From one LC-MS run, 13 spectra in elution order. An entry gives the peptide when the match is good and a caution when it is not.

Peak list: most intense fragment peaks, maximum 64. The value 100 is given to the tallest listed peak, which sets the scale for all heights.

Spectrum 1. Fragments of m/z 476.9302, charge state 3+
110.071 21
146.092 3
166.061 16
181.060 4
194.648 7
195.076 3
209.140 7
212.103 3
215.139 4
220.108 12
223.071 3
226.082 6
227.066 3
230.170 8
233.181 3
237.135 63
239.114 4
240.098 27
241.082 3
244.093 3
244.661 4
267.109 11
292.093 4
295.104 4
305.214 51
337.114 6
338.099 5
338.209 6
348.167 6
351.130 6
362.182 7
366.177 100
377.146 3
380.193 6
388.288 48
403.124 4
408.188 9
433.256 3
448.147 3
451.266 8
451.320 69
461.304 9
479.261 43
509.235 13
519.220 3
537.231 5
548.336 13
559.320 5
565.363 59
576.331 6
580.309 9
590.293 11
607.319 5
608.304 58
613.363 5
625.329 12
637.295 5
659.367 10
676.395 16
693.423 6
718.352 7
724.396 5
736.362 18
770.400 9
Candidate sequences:
- VHELEQQNK(tmtpro) (very strong, 99%)
Intensity explained: 68% | Bond coverage: 7 of 8 | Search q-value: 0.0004 | Species: Rattus norvegicus | Order taken from the database: V1-H2
Fragment matches: {"y1": 451.320, "y2": 565.363, "y3": 693.423, "b2": 237.135, "b3": 366.177, "b4": 479.261, "b5": 608.304, "b6": 736.362, "y2-NH3": 548.336, "y3-NH3": 676.395, "b3-H2O": 348.167, "b5-H2O": 590.293, "b6-H2O": 718.352, "a2": 209.140, "a4": 451.266, "a5": 580.309, "HE-CO internal": 239.114, "HE internal": 267.109, "HEL-H2O internal": 362.182, "HEL internal": 380.193, "HELE internal": 509.235, "imm. H": 110.071, "cleaved tag": 305.214}

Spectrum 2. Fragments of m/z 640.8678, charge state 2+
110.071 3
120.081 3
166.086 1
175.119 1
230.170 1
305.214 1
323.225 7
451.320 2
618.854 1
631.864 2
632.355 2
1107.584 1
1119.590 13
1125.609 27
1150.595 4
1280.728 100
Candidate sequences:
- (tmtpro)-PTYNVAVGR (weak, 60%)
Fragment matches: {"y1": 175.119, "precursor-H2O++": 631.864, "precursor-NH3++": 632.355, "precursor": 1280.728, "cleaved tag": 305.214}

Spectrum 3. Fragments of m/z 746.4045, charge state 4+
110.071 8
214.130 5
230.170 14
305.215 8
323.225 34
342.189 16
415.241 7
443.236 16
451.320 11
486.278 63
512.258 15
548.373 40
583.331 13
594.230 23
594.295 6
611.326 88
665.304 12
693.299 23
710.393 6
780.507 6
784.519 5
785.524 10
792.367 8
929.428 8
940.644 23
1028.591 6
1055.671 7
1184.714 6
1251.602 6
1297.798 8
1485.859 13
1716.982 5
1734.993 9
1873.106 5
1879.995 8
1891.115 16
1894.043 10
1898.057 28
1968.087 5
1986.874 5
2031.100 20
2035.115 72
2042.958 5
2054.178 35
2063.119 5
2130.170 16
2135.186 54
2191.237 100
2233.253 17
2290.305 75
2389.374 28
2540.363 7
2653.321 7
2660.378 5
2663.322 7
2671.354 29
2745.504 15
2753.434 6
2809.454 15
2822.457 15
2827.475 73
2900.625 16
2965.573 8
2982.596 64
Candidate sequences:
- (tmtpro)-RGQTC(triox)VVHYTGMLEDGK(tmtpro)K(tmtpro) (very weak, 35%)
Fragment matches: {"y1": 451.320, "y3": 940.644, "y4": 1055.671, "y5": 1184.714, "y6": 1297.798, "y8": 1485.859, "b15": 2042.958, "y12-H2O": 1968.087, "precursor": 2982.596, "imm. H": 110.071, "cleaved tag": 305.215}

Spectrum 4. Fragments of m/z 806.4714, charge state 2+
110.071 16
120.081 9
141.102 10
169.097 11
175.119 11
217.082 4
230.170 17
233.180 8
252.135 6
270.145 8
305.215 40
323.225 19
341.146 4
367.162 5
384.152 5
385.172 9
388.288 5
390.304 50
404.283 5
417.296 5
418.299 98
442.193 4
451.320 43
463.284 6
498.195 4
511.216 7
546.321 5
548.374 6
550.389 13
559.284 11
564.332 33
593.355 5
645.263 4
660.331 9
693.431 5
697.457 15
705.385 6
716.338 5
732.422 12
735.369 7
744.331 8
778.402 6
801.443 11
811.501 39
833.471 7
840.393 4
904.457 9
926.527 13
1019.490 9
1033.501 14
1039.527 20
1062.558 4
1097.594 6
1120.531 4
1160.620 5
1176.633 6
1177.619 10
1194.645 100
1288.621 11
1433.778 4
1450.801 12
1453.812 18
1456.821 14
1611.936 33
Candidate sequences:
- (tmtpro)-IPGNN(deam)NFVK(tmtpro) (very strong, 99%)
Intensity explained: 54% | Bond coverage: 7 of 8 | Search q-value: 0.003 | Species: Rattus norvegicus | Order taken from the database: G3-N4
Fragment matches: {"y1": 451.320, "y2": 550.389, "y3": 697.457, "y4": 811.501, "y5": 926.527, "y7": 1097.594, "y8": 1194.645, "b1": 418.299, "b5": 801.443, "b7": 1062.558, "y8-NH3": 1177.619, "a1": 390.304, "precursor": 1611.936, "PGNN(deam) internal": 384.152, "PGNN(deam)N internal": 498.195, "PGNN(deam)NF internal": 645.263, "imm. F": 120.081, "cleaved tag": 305.215}

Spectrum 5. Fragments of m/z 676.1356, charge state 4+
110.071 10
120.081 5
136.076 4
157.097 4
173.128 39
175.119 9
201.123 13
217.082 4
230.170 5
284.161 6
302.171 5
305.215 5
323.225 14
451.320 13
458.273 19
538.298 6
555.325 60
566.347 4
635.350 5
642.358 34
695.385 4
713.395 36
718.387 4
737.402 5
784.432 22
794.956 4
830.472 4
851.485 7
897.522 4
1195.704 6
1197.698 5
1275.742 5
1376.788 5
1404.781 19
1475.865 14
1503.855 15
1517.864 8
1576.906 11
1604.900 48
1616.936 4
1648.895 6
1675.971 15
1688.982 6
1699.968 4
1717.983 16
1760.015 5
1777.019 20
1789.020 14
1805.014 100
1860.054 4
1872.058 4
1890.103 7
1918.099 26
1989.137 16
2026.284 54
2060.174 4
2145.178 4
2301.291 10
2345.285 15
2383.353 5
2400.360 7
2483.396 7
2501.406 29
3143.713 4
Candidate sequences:
- (tmtpro)-TVTVGVEYRPVVAELAASPPSVR (strong, 90%)
Intensity explained: 52% | Bond coverage: 8 of 22 | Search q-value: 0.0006 | Species: Rattus norvegicus | Order taken from the database: T1-A13, P20-V22
Fragment matches: {"y1": 175.119, "y4": 458.273, "y5": 555.325, "y6": 642.358, "y7": 713.395, "y8": 784.432, "y9": 897.522, "b13": 1675.971, "b14": 1805.014, "b15": 1918.099, "b16": 1989.137, "b17": 2060.174, "y5-NH3": 538.298, "y7-H2O": 695.385, "a14": 1777.019, "a15": 1890.103, "VG internal": 157.097, "VT-CO internal": 173.128, "VT internal": 201.123, "PSV internal": 284.161, "imm. Y": 136.076, "cleaved tag": 305.215}

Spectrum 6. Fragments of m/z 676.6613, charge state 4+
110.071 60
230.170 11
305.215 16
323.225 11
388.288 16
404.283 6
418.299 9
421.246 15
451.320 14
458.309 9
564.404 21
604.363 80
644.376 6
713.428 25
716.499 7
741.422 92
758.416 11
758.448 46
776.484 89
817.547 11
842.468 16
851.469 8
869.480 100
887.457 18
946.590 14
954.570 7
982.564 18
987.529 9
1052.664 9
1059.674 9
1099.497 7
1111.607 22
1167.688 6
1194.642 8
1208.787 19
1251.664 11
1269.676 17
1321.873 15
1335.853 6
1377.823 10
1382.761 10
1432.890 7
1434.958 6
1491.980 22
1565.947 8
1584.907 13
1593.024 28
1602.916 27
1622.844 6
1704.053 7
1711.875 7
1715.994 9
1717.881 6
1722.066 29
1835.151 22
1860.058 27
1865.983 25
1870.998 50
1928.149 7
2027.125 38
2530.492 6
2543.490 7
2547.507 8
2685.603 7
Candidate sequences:
- (tmtpro)-IADHQIETGLLK(tmtpro)PDLK(tmtpro) (very strong, 99%)
Intensity explained: 61% | Bond coverage: 13 of 15 | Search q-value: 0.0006 | Species: Rattus norvegicus | Peptide ends: one end was not made by the enzyme | Order taken from the database: A2-D3, P13-D14
Fragment matches: {"y1": 451.320, "y2": 564.404, "y4": 776.484, "y5": 1208.787, "y6": 1321.873, "y7": 1434.958, "y8": 1491.980, "y9": 1593.024, "y10": 1722.066, "y11": 1835.151, "b1": 418.299, "b3": 604.363, "b4": 741.422, "b5": 869.480, "b6": 982.564, "b7": 1111.607, "b9": 1269.676, "b10": 1382.761, "b12": 1928.149, "y10-H2O": 1704.053, "b5-H2O": 851.469, "b8-H2O": 1194.642, "b9-H2O": 1251.664, "a4": 713.428, "a6": 954.570, "GLLK(tmtpro) internal": 716.499, "imm. H": 110.071, "cleaved tag": 305.215}

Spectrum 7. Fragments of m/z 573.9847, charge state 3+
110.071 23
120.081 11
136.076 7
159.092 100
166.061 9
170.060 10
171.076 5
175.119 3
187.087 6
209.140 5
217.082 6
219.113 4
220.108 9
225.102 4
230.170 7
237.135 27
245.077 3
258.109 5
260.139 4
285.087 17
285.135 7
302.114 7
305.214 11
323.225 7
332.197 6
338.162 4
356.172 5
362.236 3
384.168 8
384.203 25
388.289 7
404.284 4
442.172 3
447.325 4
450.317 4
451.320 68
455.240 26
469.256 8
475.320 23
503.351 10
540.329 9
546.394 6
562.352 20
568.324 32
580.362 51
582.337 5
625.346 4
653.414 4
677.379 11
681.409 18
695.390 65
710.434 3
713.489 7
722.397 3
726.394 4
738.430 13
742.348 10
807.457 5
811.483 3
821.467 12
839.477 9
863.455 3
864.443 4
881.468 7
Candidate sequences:
- VHFALLGTWDEK(tmtpro) (very strong, 99%)
Intensity explained: 74% | Bond coverage: 10 of 11 | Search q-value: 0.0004 | Species: Rattus norvegicus | Order taken from the database: V1-H2
Fragment matches: {"y1": 451.320, "y2": 580.362, "y3": 695.390, "y4": 881.468, "b2": 237.135, "b3": 384.203, "b4": 455.240, "b5": 568.324, "b6": 681.409, "b7": 738.430, "b8": 839.477, "y2-H2O": 562.352, "y3-H2O": 677.379, "y4-H2O": 863.455, "y4-NH3": 864.443, "b8-H2O": 821.467, "a2": 209.140, "a5": 540.329, "a6": 653.414, "a7": 710.434, "a8": 811.483, "DE-CO internal": 217.082, "FA internal": 219.113, "DE internal": 245.077, "HF internal": 285.135, "WD internal": 302.114, "FAL internal": 332.197, "HFA internal": 356.172, "HFAL internal": 469.256, "imm. H": 110.071, "imm. F": 120.081, "imm. W": 159.092, "cleaved tag": 305.214}

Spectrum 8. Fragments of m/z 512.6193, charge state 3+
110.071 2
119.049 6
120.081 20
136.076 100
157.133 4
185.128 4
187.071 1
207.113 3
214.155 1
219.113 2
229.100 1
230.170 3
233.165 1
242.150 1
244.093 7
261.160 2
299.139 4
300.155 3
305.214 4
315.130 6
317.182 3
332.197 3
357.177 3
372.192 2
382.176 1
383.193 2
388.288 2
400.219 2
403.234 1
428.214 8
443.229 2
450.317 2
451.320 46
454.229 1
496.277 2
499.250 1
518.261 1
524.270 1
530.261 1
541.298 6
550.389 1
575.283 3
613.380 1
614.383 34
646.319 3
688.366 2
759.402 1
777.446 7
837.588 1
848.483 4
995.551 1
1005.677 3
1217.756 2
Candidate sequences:
- LADQIFAYYK(tmtpro) (very strong, 99%)
Intensity explained: 84% | Bond coverage: 8 of 9 | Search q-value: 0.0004 | Order taken from the database: L1-A2
Fragment matches: {"y1": 451.320, "y2": 614.383, "y3": 777.446, "y4": 848.483, "y5": 995.551, "b2": 185.128, "b3": 300.155, "b4": 428.214, "b5": 541.298, "b6": 688.366, "b7": 759.402, "b5-NH3": 524.270, "a2": 157.133, "a4": 400.219, "AD internal": 187.071, "QI-CO internal": 214.155, "FA internal": 219.113, "IF-CO internal": 233.165, "QI internal": 242.150, "DQ internal": 244.093, "IF internal": 261.160, "ADQ internal": 315.130, "IFA internal": 332.197, "DQI internal": 357.177, "FAY internal": 382.176, "imm. F": 120.081, "imm. Y": 136.076, "cleaved tag": 305.214}

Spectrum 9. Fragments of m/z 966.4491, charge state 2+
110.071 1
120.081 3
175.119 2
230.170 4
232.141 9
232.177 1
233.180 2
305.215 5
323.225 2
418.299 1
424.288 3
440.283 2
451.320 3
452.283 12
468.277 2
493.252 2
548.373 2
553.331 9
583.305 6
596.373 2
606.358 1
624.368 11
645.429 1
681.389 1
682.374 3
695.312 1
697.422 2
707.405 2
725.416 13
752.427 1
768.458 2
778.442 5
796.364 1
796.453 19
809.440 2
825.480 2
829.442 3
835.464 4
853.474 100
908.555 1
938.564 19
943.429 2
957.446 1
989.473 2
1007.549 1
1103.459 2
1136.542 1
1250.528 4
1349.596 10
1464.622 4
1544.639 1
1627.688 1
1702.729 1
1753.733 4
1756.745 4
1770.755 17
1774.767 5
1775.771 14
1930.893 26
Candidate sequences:
- (tmtpro)-YDVFC(cam)FTSN(deam)FNGR (moderate, 75%)
- (tmtpro)-YDVFC(cam)FTSNFN(deam)GR (very weak, 10%)
Localization is not certain.
Species: Rattus norvegicus
Fragment matches (first sequence): {"y1": 175.119, "y2": 232.141, "y4": 493.252, "y6": 695.312, "y7": 796.364, "y8": 943.429, "y9": 1103.459, "y10": 1250.528, "y11": 1349.596, "y12": 1464.622, "b1": 468.277, "b2": 583.305, "b3": 682.374, "b4": 829.442, "b5": 989.473, "b6": 1136.542, "a1": 440.283, "precursor-H2O++": 957.446, "imm. F": 120.081, "cleaved tag": 305.215}

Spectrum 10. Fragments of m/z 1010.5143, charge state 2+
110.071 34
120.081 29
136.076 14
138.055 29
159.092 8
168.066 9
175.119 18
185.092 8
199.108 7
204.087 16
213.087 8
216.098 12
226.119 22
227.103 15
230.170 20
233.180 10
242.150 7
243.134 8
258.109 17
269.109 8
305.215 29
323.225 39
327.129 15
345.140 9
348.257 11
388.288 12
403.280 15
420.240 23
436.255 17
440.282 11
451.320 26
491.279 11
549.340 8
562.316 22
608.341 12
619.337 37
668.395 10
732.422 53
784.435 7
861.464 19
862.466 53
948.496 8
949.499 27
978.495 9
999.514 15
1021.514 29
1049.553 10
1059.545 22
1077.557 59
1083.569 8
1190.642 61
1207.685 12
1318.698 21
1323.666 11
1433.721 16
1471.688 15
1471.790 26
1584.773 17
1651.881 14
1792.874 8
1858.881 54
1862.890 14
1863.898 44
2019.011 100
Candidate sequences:
- (tmtpro)-MLGYTEPQFTELMR (weak, 60%)
Fragment matches: {"y1": 175.119, "y8": 1021.514, "y12": 1471.688, "y13": 1584.773, "b1": 436.255, "b2": 549.340, "b6": 999.514, "imm. F": 120.081, "imm. Y": 136.076, "cleaved tag": 305.215}

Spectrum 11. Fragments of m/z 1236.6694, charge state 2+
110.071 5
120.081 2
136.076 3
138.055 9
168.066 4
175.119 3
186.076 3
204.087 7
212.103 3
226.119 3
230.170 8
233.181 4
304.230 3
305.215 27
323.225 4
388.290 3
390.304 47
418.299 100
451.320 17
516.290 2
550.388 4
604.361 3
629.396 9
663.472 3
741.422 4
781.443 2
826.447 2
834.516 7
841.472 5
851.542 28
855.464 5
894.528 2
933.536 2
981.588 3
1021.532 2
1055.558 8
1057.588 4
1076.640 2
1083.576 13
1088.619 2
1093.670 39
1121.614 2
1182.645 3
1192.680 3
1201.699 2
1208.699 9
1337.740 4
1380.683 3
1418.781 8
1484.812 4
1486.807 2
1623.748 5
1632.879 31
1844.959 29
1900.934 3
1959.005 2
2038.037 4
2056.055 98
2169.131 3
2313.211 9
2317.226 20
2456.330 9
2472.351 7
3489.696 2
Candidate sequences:
- (tmtpro)-ITFC(cam)IDPSLGLNEEQK(tmtpro) (weak, 50%)
Fragment matches: {"y1": 451.320, "y7": 1121.614, "y10": 1418.781, "b1": 418.299, "b4": 826.447, "a1": 390.304, "imm. F": 120.081, "cleaved tag": 305.215}

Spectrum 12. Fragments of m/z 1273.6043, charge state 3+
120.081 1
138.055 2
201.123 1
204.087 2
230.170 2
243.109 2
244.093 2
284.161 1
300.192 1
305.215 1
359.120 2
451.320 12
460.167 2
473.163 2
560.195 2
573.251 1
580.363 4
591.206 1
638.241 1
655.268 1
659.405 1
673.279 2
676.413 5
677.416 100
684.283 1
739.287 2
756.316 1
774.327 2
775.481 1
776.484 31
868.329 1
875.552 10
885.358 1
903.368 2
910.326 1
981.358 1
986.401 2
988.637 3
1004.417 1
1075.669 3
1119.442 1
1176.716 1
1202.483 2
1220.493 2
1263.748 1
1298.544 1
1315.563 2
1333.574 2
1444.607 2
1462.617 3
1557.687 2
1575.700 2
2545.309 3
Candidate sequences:
- NQDDSLTETDTLEITDQDMFGDASTSLVVPEK(tmtpro) (very strong, 99%)
Intensity explained: 89% | Bond coverage: 21 of 31 | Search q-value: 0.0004 | Species: Rattus norvegicus | Order taken from the database: N1-Q2, T15-A23
Fragment matches: {"y1": 451.320, "y2": 580.363, "y3": 677.416, "y4": 776.484, "y5": 875.552, "y6": 988.637, "y7": 1075.669, "y8": 1176.716, "y9": 1263.748, "b2": 243.109, "b4": 473.163, "b5": 560.195, "b6": 673.279, "b7": 774.327, "b8": 903.368, "b9": 1004.417, "b10": 1119.442, "b11": 1220.493, "b12": 1333.574, "b13": 1462.617, "b14": 1575.700, "y3-H2O": 659.405, "b6-H2O": 655.268, "b7-H2O": 756.316, "b8-H2O": 885.358, "b9-H2O": 986.401, "b11-H2O": 1202.483, "b12-H2O": 1315.563, "b13-H2O": 1444.607, "b14-H2O": 1557.687, "SL internal": 201.123, "QD internal": 244.093, "SLV internal": 300.192, "QDD internal": 359.120, "TDQD internal": 460.167, "imm. F": 120.081, "cleaved tag": 305.215}

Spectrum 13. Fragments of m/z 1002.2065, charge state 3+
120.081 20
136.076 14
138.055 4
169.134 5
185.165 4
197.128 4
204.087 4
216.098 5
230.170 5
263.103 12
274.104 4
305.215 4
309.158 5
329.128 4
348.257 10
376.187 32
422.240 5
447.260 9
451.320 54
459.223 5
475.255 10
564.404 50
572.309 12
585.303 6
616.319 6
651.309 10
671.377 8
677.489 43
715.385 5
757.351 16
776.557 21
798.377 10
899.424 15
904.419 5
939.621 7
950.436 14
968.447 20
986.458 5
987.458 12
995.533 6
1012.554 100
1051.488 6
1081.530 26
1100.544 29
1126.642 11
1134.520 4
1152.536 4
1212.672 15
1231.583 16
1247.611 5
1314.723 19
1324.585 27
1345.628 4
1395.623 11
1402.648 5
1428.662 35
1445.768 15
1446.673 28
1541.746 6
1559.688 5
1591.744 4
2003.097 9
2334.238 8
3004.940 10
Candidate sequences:
- FDLVPVPPNLYGDFFTGDAYVILK(tmtpro) (strong, 90%)
Intensity explained: 36% | Bond coverage: 10 of 23 | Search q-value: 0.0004 | Order taken from the database: F1-D2, P7-A19
Fragment matches: {"y1": 451.320, "y2": 564.404, "y3": 677.489, "y4": 776.557, "y5": 939.621, "y18": 2334.238, "b2": 263.103, "b3": 376.187, "b4": 475.255, "b5": 572.309, "b6": 671.377, "a4": 447.260, "TGD internal": 274.104, "PPN internal": 309.158, "PPNL internal": 422.240, "PPNLY internal": 585.303, "imm. F": 120.081, "imm. Y": 136.076, "cleaved tag": 305.215}

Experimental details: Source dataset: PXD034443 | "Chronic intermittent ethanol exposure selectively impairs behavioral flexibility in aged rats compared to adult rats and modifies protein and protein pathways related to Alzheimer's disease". The sample is from Rattus norvegicus. Sample conditions: material: hippocampus; time: young adult (8 weeks old at start); tmt mix: ethanol gavage and water gavage rats; fraction: 7. Protein cleavage by trypsin. Instrument of acquisition: Q Exactive HF.